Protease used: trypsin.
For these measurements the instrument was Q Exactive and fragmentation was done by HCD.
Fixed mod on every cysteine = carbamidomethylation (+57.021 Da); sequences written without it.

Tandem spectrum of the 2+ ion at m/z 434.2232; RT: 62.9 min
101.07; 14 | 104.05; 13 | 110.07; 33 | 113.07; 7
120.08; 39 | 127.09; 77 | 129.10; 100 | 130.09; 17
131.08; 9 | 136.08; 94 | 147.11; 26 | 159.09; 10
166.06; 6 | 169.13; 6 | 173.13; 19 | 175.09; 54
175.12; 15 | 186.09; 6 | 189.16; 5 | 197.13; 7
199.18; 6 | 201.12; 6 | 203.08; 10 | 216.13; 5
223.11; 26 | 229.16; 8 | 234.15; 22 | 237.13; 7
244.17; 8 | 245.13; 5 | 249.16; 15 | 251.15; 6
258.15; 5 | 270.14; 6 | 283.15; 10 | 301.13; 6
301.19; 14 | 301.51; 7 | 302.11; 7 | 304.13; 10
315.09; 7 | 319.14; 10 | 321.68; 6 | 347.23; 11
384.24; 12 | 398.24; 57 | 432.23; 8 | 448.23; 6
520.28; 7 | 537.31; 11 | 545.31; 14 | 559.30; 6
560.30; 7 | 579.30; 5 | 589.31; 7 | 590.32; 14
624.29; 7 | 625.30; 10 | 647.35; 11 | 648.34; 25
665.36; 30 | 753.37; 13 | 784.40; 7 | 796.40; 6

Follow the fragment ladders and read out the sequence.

The neutral mass is 866.432 Da for the 2+ precursor at m/z 434.2232.

Reading from the C-terminal end, the y series starts at water plus a proton (19.018):
y1 147.11: +128.09 = K
y2 234.15: +87.04 = S
y3 347.23: +113.08 = L/I
y4 537.31: +190.08 = W(+3.99)
y5 665.36: +128.05 = Q
y6 796.40: +131.04 = M
Beyond the last y ion, up to the whole peptide (MH+): 71.04 = A

Record: peptide AMQW(kyn)ISK, matched; mass 866.432 Da, calculated. The ladders do not distinguish L from I.

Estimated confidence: 0.90
Assigned peaks: 147.11 (y1), 234.15 (y2), 347.23 (y3), 537.31 (y4), 665.36 (y5), 796.40 (y6), 203.08 (b2), 129.10 (y1-H2O), 130.09 (y1-NH3), 216.13 (y2-H2O), 520.28 (y4-NH3), 647.35 (y5-H2O), 648.34 (y5-NH3), 175.09 (a2), 432.23 (internal-QW(kyn)I), 101.07 (immonium Q), 104.05 (immonium M), 159.09 (immonium W)